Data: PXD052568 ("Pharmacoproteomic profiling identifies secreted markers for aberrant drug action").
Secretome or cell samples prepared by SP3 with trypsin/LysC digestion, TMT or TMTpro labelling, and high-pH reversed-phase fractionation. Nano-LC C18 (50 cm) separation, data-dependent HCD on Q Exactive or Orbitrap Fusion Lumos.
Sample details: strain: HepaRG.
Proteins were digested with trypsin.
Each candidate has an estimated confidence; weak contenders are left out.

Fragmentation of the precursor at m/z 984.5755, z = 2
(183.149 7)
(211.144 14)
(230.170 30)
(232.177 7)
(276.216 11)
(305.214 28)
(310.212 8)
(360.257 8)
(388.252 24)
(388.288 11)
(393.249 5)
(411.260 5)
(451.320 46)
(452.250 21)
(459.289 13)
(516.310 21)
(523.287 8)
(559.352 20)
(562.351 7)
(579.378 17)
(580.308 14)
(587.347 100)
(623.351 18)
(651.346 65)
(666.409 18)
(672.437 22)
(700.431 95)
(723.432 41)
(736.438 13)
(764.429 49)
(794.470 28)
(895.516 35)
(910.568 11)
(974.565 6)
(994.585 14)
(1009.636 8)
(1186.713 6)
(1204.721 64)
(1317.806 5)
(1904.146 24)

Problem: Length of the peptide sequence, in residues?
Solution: It has 14 residues.

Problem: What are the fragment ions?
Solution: y1 = 451.320 | y2 = 579.378 | y3 = 666.409 | y4 = 723.432 | y5 = 794.470 | y6 = 895.516 | y7 = 994.585 | y9 = 1204.721 | y10 = 1317.806 | b1 = 452.250 | b2 = 523.287 | b3 = 580.308 | b4 = 651.346 | b5 = 764.429 | b7 = 974.565 | y2-NH3 = 562.351 | y9-H2O = 1186.713 | b2-CH4SO = 459.289 | b3-CH4SO = 516.310 | b4-CH4SO = 587.347 | b5-CH4SO = 700.431 | b7-CH4SO = 910.568 | b8-CH4SO = 1009.636 | a4 = 623.351 | a5 = 736.438 | internal IP-CO = 183.149 | internal IP = 211.144 | internal PLV = 310.212 | internal PLVT = 411.260 | whole tag = 305.214

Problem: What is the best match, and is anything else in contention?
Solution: {"[TMTpro]-M[Oxidation]AGAIPLVTAGSQK[TMTpro]": "very strong, 99%"}